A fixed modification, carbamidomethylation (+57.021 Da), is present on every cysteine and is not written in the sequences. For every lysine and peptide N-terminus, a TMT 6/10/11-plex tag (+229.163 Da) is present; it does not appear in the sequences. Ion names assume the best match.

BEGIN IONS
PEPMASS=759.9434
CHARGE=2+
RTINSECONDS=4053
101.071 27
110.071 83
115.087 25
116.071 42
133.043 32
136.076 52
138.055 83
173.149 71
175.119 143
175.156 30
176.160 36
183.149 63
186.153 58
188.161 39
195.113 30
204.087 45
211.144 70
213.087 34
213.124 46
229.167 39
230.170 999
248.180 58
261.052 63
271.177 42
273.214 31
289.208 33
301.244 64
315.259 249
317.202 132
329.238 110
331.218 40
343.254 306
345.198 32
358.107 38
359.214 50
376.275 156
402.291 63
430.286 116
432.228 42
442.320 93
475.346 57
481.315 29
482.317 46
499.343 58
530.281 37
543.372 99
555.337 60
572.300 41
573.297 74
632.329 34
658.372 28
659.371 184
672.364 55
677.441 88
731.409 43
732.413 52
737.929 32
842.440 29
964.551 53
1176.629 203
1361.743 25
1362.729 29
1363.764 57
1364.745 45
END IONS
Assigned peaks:
- y1+ +K, 376.275
- y2+ +V, 475.346
- y4+ +TT, 677.441
- y7+ +TAD, 964.551
- y9+ +PD, 1176.629
- b1+ +I, 343.254
- b3+ +PD, 555.337
- b6+ +TAD, 842.440
- a1+, 315.259
- whole tag, 230.170
Peptide candidates:
1. IPDTADTTVK (confidence 98%)
Mods: only the fixed ones; Formula: C61[13C]8H117N13[15N]2O22; Calculated mass: 1517.8707 Da; Share of listed intensity explained: 42%; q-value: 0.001; Protein match: Deoxyribonuclease-1 (DNASE1, Q4AEE3); Residues: 218-227; Taxon: Equus caballus; Specificity: one end was not made by the enzyme; Stretches of unproven order: P2-D3, T4-D6

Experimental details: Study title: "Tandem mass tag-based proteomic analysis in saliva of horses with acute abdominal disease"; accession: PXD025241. Origin (species): Equus caballus. The sample: material: saliva; mixed conditions: acute abdominal disease and healthy horses with pooled internal standard. Proteins were digested with trypsin. Tandem mass spectra were obtained on Q Exactive Plus.